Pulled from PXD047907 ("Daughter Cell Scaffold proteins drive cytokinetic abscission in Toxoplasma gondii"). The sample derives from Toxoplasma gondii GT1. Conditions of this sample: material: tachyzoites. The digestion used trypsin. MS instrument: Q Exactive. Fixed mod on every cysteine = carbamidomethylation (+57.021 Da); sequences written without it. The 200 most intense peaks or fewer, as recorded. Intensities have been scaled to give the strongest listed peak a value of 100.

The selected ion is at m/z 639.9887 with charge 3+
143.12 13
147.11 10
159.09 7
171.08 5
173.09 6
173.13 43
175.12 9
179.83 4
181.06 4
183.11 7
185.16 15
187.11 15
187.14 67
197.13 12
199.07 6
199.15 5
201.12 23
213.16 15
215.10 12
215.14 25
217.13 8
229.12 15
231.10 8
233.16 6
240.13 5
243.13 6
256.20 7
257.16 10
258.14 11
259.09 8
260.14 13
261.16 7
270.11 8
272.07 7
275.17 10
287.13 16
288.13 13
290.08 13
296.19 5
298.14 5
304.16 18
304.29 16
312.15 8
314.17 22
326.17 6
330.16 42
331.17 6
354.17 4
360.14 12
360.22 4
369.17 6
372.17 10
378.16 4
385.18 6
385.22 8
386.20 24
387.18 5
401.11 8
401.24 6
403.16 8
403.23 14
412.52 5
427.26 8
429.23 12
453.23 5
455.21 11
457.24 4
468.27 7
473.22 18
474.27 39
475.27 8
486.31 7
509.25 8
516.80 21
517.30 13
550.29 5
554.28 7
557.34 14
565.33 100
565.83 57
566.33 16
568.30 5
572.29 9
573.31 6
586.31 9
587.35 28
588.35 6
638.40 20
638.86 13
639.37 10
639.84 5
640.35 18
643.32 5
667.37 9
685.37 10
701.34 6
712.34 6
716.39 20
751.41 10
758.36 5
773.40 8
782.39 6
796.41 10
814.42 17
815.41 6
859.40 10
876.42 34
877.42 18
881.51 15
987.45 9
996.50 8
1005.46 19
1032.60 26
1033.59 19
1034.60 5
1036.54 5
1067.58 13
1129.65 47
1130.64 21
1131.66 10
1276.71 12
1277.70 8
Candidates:
  LTEELVEVECELAQQK (near certain, 99%)
PTMs: only the fixed ones
Chemical formula: C81H136N20O31S
Calculated monoisotopic mass: 1916.9401 Da
Mass error: +2.2 ppm
Share of listed intensity explained: 33%
Bond coverage: 13 of 15
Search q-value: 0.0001
Species: Toxoplasma gondii
Observed mass: 1916.944 Da
Fragment annotation:
147.11	y1
187.14	a2
197.13	b2-H2O
215.14	b2
257.16	y2-H2O
258.14	y2-NH3
275.17	y2
314.17	int(ELA)
326.17	b3-H2O
354.17	int(EEL-H2O)
360.14	int(TEE)
372.17	int(EEL)
386.20	y3-NH3
403.16	int(CEL)
403.23	y3
455.21	b4-H2O
457.24	y4-NH3
473.22	b4
474.27	y4
568.30	b5-H2O
586.31	b5
587.35	y5
588.35	y5 13C
667.37	b6-H2O
685.37	b6
716.39	y6
796.41	b7-H2O
814.42	b7
859.40	y7-NH3
876.42	y7
877.42	y7 13C
987.45	y8-H2O
1005.46	y8